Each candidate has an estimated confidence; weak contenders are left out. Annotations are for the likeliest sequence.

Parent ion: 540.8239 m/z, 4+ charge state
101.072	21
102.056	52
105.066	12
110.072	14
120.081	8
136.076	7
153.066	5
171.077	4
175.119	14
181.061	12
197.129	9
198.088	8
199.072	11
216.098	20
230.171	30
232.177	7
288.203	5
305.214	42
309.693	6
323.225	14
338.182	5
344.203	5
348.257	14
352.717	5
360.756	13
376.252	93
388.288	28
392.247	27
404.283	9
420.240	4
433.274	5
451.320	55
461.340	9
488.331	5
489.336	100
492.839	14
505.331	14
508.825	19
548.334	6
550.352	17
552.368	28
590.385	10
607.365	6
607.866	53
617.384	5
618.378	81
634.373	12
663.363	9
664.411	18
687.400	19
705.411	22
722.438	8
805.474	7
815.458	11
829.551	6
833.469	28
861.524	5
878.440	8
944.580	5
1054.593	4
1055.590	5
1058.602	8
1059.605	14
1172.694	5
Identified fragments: Q immonium = 101.072; E immonium = 102.056; int(SQ-H2O) = 198.088; int(SQ) = 216.098; cleaved tag = 305.214; a1 = 348.257; b1 = 376.252; y1 = 451.320; a2 = 461.340; b2 = 489.336; y3++ = 492.839; int(DK[+304.2071]) = 548.334; y4++ = 550.352; y2 = 552.368; a3 = 590.385; y5++ = 607.866; b3 = 618.378; int(DDK[+304.2071]) = 663.363; y6++ = 664.411; b4-H2O = 687.400; b4 = 705.411; a5 = 805.474; b5-H2O = 815.458; b5 = 833.469
Interpretation: [+304.2071]-ALESQIDDK[+304.2071]TK[+304.2071] (high)
Modifications: a TMTpro tag on the N-terminus, a TMTpro tag on K9 and a TMTpro tag on K11
Monoisotopic mass: 2159.2619 Da
Precursor mass error: +2.1 ppm
Share of listed intensity explained: 65%
Bonds covered: 10 of 10
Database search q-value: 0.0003
Residues whose order the peaks leave open: none

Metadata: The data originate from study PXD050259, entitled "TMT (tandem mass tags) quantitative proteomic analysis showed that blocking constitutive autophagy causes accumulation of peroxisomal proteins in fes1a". The sample under study is from Arabidopsis thaliana. Conditions of this sample: material: seedlings; medium: MS solid medium. Protein cleavage by trypsin. Recorded with HCD fragmentation (instrument: Q Exactive HF).